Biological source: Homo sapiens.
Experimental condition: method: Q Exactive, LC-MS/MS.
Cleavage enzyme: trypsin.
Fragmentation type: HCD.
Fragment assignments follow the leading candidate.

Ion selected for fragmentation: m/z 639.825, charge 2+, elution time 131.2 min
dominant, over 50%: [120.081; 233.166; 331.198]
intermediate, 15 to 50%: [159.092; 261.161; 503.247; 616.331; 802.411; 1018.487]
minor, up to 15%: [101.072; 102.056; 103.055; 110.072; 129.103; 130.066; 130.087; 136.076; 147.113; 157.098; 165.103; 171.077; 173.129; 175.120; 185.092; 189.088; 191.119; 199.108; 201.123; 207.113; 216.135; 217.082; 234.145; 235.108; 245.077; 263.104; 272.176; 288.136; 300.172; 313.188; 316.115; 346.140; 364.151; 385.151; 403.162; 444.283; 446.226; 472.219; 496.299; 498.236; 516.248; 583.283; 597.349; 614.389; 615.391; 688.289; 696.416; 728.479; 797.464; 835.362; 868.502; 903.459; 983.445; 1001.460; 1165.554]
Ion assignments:
147.113  y1 +K
234.145  y2 +S
331.198  y3 +P
446.226  y4 +D
503.247  y5 +G
616.331  y6 +L
802.411  y7 +W
903.459  y8 +T
1018.487  y9 +N[+0.9840]
1165.554  y10 +F
583.283  y10++
261.161  b2 +IF
129.103  y1-H2O
130.087  y1-NH3
216.135  y2-H2O
313.188  y3-H2O
1001.460  y9-NH3
233.166  a2
157.098  PS-CO internal
185.092  PS internal
189.088  N[+0.9840]T-CO internal
217.082  N[+0.9840]T internal
235.108  FN[+0.9840]-CO internal
263.104  FN[+0.9840] internal
272.176  WL-CO internal
288.136  TW internal
300.172  WL internal
346.140  FN[+0.9840]T-H2O internal
364.151  FN[+0.9840]T internal
385.151  N[+0.9840]TW-H2O internal
403.162  N[+0.9840]TW internal
472.219  WLGD internal
516.248  N[+0.9840]TWL internal
120.081  immonium F
159.092  immonium W
Best hit: IFN[+0.9840]TWLGDPSK - firm
Theoretical neutral mass: 1277.6292 Da; Bonds covered: 10 of 10; From protein: 4-aminobutyrate aminotransferase, mitochondrial (ABAT, P80404); Position in protein: 378-388; Precursor neutral mass: 1277.635 Da; Order not fixed by the main ion series: none